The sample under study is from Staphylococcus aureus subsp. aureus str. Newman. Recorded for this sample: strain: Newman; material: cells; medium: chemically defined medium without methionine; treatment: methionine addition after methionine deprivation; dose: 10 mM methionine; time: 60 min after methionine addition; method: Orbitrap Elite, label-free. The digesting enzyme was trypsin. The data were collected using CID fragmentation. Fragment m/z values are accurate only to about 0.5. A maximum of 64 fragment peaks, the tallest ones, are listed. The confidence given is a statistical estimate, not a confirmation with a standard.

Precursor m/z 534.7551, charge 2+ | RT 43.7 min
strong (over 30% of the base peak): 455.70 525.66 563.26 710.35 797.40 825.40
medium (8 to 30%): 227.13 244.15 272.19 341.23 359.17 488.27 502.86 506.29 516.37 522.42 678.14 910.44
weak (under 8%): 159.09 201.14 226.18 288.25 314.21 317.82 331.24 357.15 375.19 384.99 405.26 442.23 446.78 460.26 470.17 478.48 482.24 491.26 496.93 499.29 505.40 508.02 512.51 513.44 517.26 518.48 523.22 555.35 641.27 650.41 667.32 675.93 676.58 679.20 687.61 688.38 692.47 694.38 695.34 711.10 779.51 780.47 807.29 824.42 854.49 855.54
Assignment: SALSFGM[+15.9949]DPK
Assignment confidence: secure
Elemental formula: C46H73N11O16S; Calculated monoisotopic mass: 1067.4957 Da; Cleavages seen: 6 of 9; From protein: Phosphate acetyltransferase (pta, P65862); Protein's organism: Staphylococcus aureus; Neutral mass: 1067.496 Da; Order not fixed by the main ion series: G6-D8, P9-K10
Explained peaks: {"563.26": "y5", "710.35": "y6", "797.40": "y7", "910.44": "y8", "455.70": "y8++", "491.26": "y9++", "159.09": "b2", "272.19": "b3", "825.40": "b8", "226.18": "y2-H2O", "227.13": "y2-NH3", "807.29": "b8-H2O", "331.24": "a4", "244.15": "y2 or a3", "341.23": "b4-H2O or y3-H2O", "359.17": "y3 or b4", "488.27": "b5-H2O or y4-H2O", "506.29": "y4 or b5", "525.66": "prec-H2O++"}